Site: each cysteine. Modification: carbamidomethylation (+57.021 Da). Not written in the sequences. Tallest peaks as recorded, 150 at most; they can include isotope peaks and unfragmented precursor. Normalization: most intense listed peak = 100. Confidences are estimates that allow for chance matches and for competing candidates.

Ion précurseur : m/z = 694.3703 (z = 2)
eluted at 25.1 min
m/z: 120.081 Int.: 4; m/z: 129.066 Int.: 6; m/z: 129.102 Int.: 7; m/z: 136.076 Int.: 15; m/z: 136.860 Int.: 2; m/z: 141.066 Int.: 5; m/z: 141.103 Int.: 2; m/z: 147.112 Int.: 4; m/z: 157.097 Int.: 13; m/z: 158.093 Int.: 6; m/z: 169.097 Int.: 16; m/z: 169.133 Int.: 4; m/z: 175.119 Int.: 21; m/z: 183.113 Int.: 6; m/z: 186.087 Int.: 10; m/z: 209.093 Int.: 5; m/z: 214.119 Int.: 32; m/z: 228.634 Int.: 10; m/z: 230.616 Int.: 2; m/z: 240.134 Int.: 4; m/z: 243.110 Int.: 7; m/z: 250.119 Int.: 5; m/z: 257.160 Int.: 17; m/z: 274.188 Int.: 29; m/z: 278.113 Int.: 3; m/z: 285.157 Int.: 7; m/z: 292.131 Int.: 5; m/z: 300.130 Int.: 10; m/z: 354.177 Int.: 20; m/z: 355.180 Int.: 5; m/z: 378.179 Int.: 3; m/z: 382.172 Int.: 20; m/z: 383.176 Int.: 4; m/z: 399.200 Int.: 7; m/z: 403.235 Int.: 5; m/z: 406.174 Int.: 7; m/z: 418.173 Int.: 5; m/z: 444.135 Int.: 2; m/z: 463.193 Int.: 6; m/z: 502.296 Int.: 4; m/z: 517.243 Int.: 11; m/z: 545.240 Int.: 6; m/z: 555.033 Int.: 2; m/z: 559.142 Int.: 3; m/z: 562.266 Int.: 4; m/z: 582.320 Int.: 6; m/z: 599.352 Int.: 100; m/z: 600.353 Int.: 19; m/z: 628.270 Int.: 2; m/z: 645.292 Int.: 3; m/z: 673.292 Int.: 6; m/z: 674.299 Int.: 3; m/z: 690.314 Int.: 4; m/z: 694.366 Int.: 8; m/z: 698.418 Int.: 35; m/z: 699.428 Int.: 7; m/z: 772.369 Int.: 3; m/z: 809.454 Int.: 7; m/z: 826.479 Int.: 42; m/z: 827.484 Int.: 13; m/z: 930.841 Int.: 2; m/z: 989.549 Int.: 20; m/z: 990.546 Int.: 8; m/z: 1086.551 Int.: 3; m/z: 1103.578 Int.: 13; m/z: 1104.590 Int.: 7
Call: VGGANYQVPVEVR
Confidence: 99%
Modified residues: none | Molecular formula: C61H98N18O19 | Monoisotopic mass: 1386.7256 Da | Precursor mass error: +0.3 ppm | Matched intensity: 81% | Bonds covered: 11 of 12 | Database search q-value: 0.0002
Identified fragments: 175.119 is y1; 274.188 is y2; 403.235 is y3; 502.296 is y4; 599.352 is y5; 698.418 is y6; 826.479 is y7; 989.549 is y8; 1103.578 is y9; 157.097 is b2; 214.119 is b3; 285.157 is b4; 399.200 is b5; 562.266 is b6; 690.314 is b7; 158.093 is y1-NH3; 257.160 is y2-NH3; 582.320 is y5-NH3; 809.454 is y7-NH3; 1086.551 is y9-NH3; 382.172 is b5-NH3; 545.240 is b6-NH3; 673.292 is b7-NH3; 772.369 is b8-NH3; 129.102 is a2; 694.366 is precursor(2+); 129.066 is int. GA; 186.087 is int. AN; 243.110 is int. GAN; 250.119 is int. NY-CO; 278.113 is int. NY; 292.131 is int. YQ; 300.130 is int. GGAN; 406.174 is int. NYQ; 136.076 is Y immonium; 383.176 is b5-NH3 iso1; 600.353 is y5 iso1; 674.299 is b7-NH3 iso1; 699.428 is y6 iso1; 827.484 is y7 iso1; 990.546 is y8 iso1; 1104.590 is y9 iso1

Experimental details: For digestion, trypsin was used. Tandem mass spectra were obtained on Q Exactive HF by means of HCD fragmentation.